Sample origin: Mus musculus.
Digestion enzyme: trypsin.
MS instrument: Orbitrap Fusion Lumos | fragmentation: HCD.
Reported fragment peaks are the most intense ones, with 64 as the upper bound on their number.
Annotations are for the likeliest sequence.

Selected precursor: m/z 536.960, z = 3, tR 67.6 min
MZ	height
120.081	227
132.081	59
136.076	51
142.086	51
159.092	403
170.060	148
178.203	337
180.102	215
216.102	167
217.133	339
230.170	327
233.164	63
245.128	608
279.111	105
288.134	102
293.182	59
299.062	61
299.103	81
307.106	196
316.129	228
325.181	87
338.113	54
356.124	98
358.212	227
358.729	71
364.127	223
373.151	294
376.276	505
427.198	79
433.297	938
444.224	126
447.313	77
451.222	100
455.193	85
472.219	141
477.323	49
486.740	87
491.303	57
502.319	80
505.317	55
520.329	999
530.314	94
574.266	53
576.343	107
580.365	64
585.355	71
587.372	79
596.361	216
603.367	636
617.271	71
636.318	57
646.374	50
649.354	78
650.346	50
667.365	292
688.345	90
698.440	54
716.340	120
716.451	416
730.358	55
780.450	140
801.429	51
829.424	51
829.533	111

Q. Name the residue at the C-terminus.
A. K, that is, lysine.

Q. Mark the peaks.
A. y1+ +K[TMT6plex] at 376.276; y2+ +G at 433.297; y3+ +S at 520.329; y4+ +M[Oxidation] at 667.365; y5+ +L at 780.450; b2+ +WE at 316.129; b3+ +G at 373.151; b4+ +V at 472.219; b6+ +PF at 716.340; b7+ +I at 829.424; y3-H2O+ at 502.319; y4-CH4SO+ at 603.367; y4-H2O+ at 649.354; y4-H2O++ at 325.181; y5-CH4SO+ at 716.451; y6-CH4SO+ at 829.533; a2+ at 288.134; a4+ at 444.224; a6+ at 688.345; a7+ at 801.429; int(PF-CO) at 217.133; int(PF) at 245.128; int(PFI) at 358.212; imm F at 120.081; imm W at 159.092; whole tag at 230.170

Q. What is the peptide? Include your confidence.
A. WEGVPFILM[Oxidation]SGK[TMT6plex] [confident, 99%]